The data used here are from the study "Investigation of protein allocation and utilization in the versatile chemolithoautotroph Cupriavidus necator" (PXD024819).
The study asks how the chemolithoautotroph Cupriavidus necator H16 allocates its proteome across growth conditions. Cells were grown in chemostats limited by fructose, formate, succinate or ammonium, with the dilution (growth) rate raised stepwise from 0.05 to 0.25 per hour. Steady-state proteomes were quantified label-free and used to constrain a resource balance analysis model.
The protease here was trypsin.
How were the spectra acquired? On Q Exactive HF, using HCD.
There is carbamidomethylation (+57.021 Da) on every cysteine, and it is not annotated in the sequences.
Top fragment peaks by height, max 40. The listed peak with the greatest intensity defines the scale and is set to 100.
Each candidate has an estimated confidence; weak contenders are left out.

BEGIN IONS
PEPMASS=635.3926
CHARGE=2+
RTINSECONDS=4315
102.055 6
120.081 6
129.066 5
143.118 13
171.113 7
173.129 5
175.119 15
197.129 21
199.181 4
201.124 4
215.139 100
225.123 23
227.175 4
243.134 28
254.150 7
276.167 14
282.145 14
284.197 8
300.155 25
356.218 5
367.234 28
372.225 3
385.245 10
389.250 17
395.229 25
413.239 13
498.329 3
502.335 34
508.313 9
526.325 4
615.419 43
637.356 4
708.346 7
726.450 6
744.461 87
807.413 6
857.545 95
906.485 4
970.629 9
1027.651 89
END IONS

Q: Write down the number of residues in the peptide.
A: 11 amino acid residues.

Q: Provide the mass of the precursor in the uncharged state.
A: From (m/z − 1.00728) × 2 we get 1268.771 Da.

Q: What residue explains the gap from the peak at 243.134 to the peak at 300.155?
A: The spacing comes out at 57.021. That corresponds to glycine (G), residue mass 57.021.

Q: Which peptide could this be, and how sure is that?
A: {"EIGLLEILLTR": 0.99}

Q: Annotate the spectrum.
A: 102.055 a1 | 143.118 int IG-CO | 171.113 int IG | 175.119 y1 | 199.181 int LL-CO | 215.139 a2 | 225.123 b2-H2O | 227.175 int LL | 243.134 b2 | 276.167 y2 | 282.145 b3-H2O | 284.197 int IGL | 300.155 b3 | 356.218 int LLE | 372.225 y3-NH3 | 385.245 a4 | 389.250 y3 | 395.229 b4-H2O | 413.239 b4 | 498.329 a5 | 502.335 y4 | 508.313 b5-H2O | 526.325 b5 | 615.419 y5 | 637.356 b6-H2O | 726.450 y6-H2O | 744.461 y6 | 857.545 y7 | 970.629 y8 | 1027.651 y9

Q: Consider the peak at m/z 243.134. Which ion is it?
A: The signal at m/z 243.134 is annotated b2: the first 2 residues (EI), charge 1+.

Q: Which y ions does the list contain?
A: y1, y2, y3, y4, y5, y6, y7, y8 and y9.

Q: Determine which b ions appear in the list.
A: b2, b3, b4 and b5.

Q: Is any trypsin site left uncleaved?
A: No, none.